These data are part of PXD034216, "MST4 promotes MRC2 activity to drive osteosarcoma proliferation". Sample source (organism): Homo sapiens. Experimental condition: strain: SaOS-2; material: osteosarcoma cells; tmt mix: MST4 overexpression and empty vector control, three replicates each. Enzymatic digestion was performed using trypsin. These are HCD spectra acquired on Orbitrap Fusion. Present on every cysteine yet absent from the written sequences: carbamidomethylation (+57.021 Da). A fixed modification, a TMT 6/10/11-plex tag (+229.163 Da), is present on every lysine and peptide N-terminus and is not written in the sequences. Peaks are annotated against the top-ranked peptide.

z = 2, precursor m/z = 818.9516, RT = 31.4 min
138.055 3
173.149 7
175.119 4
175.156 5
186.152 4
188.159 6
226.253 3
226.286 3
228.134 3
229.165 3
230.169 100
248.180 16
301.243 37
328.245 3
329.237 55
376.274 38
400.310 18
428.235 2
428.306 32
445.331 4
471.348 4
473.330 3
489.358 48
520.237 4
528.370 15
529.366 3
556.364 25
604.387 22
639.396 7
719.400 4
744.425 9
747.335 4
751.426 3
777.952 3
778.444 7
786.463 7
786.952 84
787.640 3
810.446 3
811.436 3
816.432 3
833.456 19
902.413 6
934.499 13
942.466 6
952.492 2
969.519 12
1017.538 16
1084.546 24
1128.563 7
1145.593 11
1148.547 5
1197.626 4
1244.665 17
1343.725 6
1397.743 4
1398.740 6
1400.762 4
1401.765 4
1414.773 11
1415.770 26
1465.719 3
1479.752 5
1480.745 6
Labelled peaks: 376.27 (y_1+ +K), 489.36 (y_2+ +I), 604.39 (y_3+ +D), 833.46 (y_5+ +ND), 934.50 (y_6+ +T), 329.24 (b_1+ +V), 428.31 (b_2+ +V), 556.36 (b_3+ +Q), 1148.55 (b_8+), 471.35 (y_2-H2O+), 816.43 (y_5-NH3+), 1017.54 (y_7-CH4SO+), 1145.59 (y_8-CH4SO+), 1244.67 (y_9-CH4SO+), 639.40 (b_4-CH4SO+), 969.52 (b_7-CH4SO+), 1084.55 (b_8-CH4SO+), 1197.63 (b_9-CH4SO+), 301.24 (a_1+), 400.31 (a_2+), 528.37 (a_3+), 786.95 (p-CH4SO++), 228.13 (int. VQ), 230.17 (intact tag)
First choice: VVQM(ox)TNDDIK, 0.99
PTMs: oxidation on M4; Explained intensity: 74%; Bonds covered: 8 of 9; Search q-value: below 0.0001; Organism: Homo sapiens